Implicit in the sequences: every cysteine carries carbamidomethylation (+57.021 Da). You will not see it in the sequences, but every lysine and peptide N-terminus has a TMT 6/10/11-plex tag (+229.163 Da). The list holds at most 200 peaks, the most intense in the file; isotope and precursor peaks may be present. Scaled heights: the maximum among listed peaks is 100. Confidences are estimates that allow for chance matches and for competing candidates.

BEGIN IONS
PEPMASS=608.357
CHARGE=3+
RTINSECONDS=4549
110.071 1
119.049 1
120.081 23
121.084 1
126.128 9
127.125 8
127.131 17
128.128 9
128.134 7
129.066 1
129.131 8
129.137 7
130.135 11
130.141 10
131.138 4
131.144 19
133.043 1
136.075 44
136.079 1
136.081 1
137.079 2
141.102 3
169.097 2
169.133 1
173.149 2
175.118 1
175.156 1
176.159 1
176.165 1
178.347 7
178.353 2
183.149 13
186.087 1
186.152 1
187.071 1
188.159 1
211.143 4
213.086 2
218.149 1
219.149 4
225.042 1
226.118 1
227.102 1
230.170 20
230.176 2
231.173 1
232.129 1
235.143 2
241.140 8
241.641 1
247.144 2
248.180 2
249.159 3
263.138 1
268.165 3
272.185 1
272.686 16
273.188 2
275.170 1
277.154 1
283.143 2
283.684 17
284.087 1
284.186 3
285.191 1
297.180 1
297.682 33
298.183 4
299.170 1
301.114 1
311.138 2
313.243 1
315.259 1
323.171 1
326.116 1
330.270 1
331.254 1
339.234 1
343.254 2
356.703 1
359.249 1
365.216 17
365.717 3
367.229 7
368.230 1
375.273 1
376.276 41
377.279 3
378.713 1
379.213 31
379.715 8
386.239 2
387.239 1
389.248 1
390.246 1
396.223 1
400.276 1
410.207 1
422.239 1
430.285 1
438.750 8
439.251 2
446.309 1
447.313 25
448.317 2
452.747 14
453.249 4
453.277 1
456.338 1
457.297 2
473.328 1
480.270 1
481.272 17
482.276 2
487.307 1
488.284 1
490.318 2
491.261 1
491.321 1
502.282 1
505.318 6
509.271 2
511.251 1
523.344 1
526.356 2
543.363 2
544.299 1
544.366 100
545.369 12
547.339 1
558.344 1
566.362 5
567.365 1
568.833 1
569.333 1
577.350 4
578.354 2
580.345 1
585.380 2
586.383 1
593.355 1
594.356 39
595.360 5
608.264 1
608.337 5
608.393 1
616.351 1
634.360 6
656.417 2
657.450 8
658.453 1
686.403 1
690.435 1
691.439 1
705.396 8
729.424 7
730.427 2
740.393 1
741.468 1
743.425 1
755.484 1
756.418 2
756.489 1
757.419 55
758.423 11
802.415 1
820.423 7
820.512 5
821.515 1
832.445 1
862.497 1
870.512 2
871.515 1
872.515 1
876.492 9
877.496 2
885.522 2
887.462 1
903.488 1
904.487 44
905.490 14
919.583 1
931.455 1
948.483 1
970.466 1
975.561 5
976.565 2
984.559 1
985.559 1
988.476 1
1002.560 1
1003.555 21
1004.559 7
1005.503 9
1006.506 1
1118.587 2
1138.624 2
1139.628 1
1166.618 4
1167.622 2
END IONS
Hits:
  HNLYFVYLPAK	0.99
Matched intensity: 80%; Taxon: Homo sapiens; Observed mass: 1822.049 Da
Interpreted peaks:
m/z 110.071: imm H
m/z 120.081: imm F
m/z 121.084: imm F M+1
m/z 126.128: reporter
m/z 127.125: reporter
m/z 127.131: reporter
m/z 128.128: reporter
m/z 128.134: reporter
m/z 129.131: reporter
m/z 129.137: reporter
m/z 130.135: reporter
m/z 130.141: reporter
m/z 131.138: reporter
m/z 131.144: reporter
m/z 136.075: imm Y
m/z 137.079: imm Y M+1
m/z 141.102: int(PA-CO)
m/z 169.097: int(PA)
m/z 183.149: int(LP-CO)
m/z 211.143: int(LP)
m/z 219.149: int(FV-CO)
m/z 230.170: tag ion
m/z 231.173: tag ion M+1
m/z 235.143: int(VY-CO)
m/z 241.140: b2^2
m/z 241.641: b2^2 M+1
m/z 247.144: int(FV)
m/z 249.159: int(LY-CO)
m/z 263.138: int(VY)
m/z 272.686: y3^2
m/z 273.188: y3^2 M+1
m/z 277.154: int(LY)
m/z 283.143: int(YF-CO)
m/z 297.682: b3^2
m/z 298.183: b3^2 M+1
m/z 311.138: int(YF)
m/z 339.234: a1
m/z 359.249: y1-NH3
m/z 367.229: b1
m/z 368.230: b1 M+1
m/z 376.276: y1
m/z 377.279: y1 M+1
m/z 379.213: b4^2
m/z 379.715: b4^2 M+1
m/z 410.207: int(YFV)
m/z 430.285: y2-NH3
m/z 447.313: y2
m/z 448.317: y2 M+1
m/z 452.747: b5^2
m/z 453.249: b5^2 M+1
m/z 453.277: a2
m/z 481.272: b2
m/z 482.276: b2 M+1
m/z 502.282: b6^2
m/z 526.356: y3-H2O
m/z 544.366: y3
m/z 545.369: y3 M+1
m/z 566.362: a3
m/z 567.365: a3 M+1
m/z 594.356: b3
m/z 595.360: b3 M+1
m/z 657.450: y4
m/z 658.453: y4 M+1
m/z 729.424: a4
m/z 730.427: a4 M+1
m/z 740.393: b4-NH3
m/z 757.419: b4
m/z 758.423: b4 M+1
m/z 820.512: y5
m/z 821.515: y5 M+1
m/z 876.492: a5
m/z 877.496: a5 M+1
m/z 887.462: b5-NH3
m/z 904.487: b5
m/z 905.490: b5 M+1
m/z 919.583: y6
m/z 975.561: a6
m/z 976.565: a6 M+1
m/z 1003.555: b6
m/z 1004.559: b6 M+1
m/z 1138.624: a7
m/z 1139.628: a7 M+1
m/z 1166.618: b7
m/z 1167.622: b7 M+1

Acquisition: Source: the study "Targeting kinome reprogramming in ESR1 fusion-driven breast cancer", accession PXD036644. Organisms in this study: Homo sapiens and Mus musculus. Recorded for this sample: material: patient-derived xenograft tumor; clinical group: ER-positive breast cancer; fraction: 05. Proteins were digested with trypsin. Acquisition details: instrument LTQ Orbitrap, fragmentation HCD.